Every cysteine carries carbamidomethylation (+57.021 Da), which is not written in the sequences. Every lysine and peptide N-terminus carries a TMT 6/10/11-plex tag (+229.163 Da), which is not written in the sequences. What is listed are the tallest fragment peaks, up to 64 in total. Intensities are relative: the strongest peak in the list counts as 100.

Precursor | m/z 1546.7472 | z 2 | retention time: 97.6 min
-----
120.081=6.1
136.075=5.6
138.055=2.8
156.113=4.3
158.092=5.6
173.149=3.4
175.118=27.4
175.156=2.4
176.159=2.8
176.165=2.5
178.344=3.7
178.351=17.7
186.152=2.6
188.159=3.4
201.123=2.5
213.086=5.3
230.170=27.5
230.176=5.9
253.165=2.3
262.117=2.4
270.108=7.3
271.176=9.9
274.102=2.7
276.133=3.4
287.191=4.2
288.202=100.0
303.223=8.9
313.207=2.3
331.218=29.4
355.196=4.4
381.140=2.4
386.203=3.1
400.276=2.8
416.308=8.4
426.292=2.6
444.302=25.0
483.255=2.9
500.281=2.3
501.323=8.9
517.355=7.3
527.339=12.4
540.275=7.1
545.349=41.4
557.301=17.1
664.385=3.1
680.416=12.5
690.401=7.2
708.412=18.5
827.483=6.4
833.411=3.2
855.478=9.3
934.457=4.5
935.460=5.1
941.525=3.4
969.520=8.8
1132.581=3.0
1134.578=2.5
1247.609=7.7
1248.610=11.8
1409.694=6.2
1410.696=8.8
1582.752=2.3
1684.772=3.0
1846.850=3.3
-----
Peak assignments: 175.118 = y1 +R; 288.202 = y2 +I; 500.281 = y4 +PD; 557.301 = y5 +G; 833.411 = y7 +FE; 934.457 = y8 +T; 1134.578 = y10 +TV; 1409.694 = y12 +FQ; 331.218 = b1 +T; 444.302 = b2 +L; 545.349 = b3 +T; 708.412 = b4 +Y; 855.478 = b5 +F; 969.520 = b6 +N; 1132.581 = b7 +Y; 1247.609 = b8 +D; 158.092 = y1-NH3; 271.176 = y2-NH3; 386.203 = y3-NH3; 483.255 = y4-NH3; 540.275 = y5-NH3; 426.292 = b2-H2O; 527.339 = b3-H2O; 690.401 = b4-H2O; 303.223 = a1; 416.308 = a2; 517.355 = a3; 680.416 = a4; 827.483 = a5; 941.525 = a6; 201.123 = internal TV; 213.086 = internal PD; 262.117 = internal FN; 270.108 = internal GPD; 274.102 = internal TGD; 276.133 = internal FQ; 120.081 = immonium F; 136.075 = immonium Y; 230.170 = intact tag; 935.460 = y8 M+1; 1248.610 = b8 M+1; 1410.696 = y12 M+1
Proposed peptide: TLTYFNYDYTGDFQTVTFEGPDIR - 90%
Modified residues: only the fixed ones
Calculated mass: 3091.4654 Da
Explained intensity: 84%
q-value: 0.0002
From protein: Collagen alpha-1(XIV) chain (Col14a1, Q80X19)
Protein positions: 1328-1351
Organism: Mus musculus
Order not fixed by the main ion series: Y9-D12, F13-Q14, T15-V16, F18-E19, P21-D22

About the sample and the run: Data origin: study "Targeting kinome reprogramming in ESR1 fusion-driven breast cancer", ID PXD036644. The study's record names Homo sapiens and Mus musculus. Sample details: material: patient-derived xenograft tumor; clinical group: ER-positive breast cancer; fraction: 04. Proteins were proteolysed with trypsin. The fragmentation method was HCD, and the measurements were made on LTQ Orbitrap.